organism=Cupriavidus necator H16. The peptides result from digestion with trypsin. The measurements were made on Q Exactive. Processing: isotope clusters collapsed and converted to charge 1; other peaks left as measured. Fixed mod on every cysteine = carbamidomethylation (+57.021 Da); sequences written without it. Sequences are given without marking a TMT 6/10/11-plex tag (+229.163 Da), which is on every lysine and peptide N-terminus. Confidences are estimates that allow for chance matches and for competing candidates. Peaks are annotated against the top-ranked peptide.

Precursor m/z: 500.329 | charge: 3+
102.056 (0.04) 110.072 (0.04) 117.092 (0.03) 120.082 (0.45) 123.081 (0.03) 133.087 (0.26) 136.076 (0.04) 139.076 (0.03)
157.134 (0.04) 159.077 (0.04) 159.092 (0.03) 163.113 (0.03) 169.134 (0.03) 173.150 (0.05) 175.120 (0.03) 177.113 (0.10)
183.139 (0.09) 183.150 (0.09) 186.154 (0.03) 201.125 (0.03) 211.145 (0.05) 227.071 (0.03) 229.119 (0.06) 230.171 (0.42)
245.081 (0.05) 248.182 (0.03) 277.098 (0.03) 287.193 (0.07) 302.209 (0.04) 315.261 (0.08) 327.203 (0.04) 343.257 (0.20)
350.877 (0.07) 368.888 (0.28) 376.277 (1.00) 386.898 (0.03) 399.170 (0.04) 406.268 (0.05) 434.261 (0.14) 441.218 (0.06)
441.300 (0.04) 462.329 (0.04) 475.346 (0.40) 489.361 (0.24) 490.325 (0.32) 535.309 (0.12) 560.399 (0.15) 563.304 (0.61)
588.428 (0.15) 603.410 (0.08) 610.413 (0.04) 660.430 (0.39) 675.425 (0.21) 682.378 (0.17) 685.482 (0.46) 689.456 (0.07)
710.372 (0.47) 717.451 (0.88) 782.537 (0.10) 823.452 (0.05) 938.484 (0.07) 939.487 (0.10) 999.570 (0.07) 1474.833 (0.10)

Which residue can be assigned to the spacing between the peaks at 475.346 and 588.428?
Spacing 113.082 -> leucine or isoleucine (L/I), residue mass 113.084.

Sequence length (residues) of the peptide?
Residue count: 10.

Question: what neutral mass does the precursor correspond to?
M = (m/z − 1.00728) × 3 = 1497.965 Da.

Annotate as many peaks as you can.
[(120.082, "F immonium"), (183.150, "int PL-CO"), (211.145, "int PL"), (230.171, "whole tag"), (315.261, "a1"), (343.257, "b1"), (376.277, "y1"), (462.329, "a2"), (475.346, "y2"), (490.325, "b2"), (588.428, "y3"), (603.410, "b3"), (660.430, "b4"), (685.482, "y4"), (689.456, "a5"), (717.451, "b5"), (782.537, "y5")]

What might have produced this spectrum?
1. IFLGGPPLVK [0.99]